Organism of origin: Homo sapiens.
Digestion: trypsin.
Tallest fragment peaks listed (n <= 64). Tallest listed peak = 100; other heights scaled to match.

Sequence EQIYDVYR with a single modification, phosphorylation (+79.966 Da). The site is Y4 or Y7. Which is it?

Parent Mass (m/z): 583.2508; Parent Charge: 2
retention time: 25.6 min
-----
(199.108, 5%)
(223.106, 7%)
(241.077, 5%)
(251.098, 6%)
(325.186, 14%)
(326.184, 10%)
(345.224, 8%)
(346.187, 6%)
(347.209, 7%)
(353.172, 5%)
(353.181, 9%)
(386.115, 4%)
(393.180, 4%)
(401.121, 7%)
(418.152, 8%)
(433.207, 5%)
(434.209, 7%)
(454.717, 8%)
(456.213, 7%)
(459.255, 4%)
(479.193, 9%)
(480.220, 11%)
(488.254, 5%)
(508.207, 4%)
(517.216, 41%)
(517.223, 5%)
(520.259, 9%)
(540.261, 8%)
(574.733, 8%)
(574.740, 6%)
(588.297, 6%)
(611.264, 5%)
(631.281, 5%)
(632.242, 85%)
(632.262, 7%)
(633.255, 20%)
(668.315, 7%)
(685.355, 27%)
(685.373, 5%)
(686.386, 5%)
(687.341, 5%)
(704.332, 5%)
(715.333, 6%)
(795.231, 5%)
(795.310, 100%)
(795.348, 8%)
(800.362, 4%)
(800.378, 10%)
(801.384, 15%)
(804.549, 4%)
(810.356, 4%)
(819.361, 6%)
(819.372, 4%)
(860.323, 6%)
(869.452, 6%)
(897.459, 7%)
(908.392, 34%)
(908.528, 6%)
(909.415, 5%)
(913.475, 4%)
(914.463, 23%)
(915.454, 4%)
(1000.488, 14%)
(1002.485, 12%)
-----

The ions y_2 at 418.152, y_3 at 517.216 and y_4 at 632.242 fit Y7 and not Y4. The modification resides on Y7; written in full, EQIYDVY[Phospho]R.

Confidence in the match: secure, 99%
What each peak is: 418.15 is y_2 +Y[Phospho]R | 517.22 is y_3 +V | 632.24 is y_4 +D | 795.31 is y_5 +Y | 908.39 is y_6 +I | 401.12 is y_2-NH3 | 241.08 is b_2-NH3 | 353.18 is b_3-H2O | 517.22 is b_4-NH3 | 631.28 is b_5-H2O | 632.26 is b_5-NH3 | 574.74 is parent-NH3++
Likely interfering peptide: YSLDPENPTK, 2+, precursor 582.28. Ions: 459.26 is y_4 | 588.30 is y_5 | 685.36 is y_6 | 800.38 is y_7